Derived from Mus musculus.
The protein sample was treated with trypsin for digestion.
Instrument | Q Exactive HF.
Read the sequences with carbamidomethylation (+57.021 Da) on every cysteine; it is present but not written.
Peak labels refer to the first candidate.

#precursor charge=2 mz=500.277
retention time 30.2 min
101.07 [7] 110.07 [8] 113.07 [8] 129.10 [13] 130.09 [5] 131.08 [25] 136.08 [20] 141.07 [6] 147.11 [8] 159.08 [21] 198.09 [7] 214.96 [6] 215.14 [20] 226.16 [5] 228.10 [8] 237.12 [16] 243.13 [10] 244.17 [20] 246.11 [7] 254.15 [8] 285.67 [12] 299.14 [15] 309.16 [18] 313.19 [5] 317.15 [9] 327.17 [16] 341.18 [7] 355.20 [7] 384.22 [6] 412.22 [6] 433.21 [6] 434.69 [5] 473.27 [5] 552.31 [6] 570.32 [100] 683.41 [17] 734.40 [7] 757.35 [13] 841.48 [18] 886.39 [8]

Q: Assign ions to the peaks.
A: 147.11 (y1 +K) | 244.17 (y2 +P) | 473.27 (y4 +TQ) | 570.32 (y5 +P) | 285.67 (y5++) | 683.41 (y6 +L) | 841.48 (y8 +GT) | 159.08 (b2 +AS) | 317.15 (b4 +GT) | 129.10 (y1-H2O) | 130.09 (y1-NH3) | 226.16 (y2-H2O) | 355.20 (y3-NH3) | 552.31 (y5-H2O) | 384.22 (y7-NH3++) | 141.07 (b2-H2O) | 198.09 (b3-H2O) | 299.14 (b4-H2O) | 412.22 (b5-H2O) | 131.08 (a2) | 215.14 (int(TL)) | 228.10 (int(SGT-H2O)) | 246.11 (int(SGT)) | 309.16 (int(PTQ-H2O)) | 327.17 (int(PTQ)) | 101.07 (Q immonium)

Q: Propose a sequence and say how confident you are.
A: ASGTLPTQPK - 99%

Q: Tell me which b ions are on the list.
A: b2 and b4.

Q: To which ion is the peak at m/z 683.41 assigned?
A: m/z 683.41 represents y6, namely the last 6 residues (LPTQPK), charge 1+.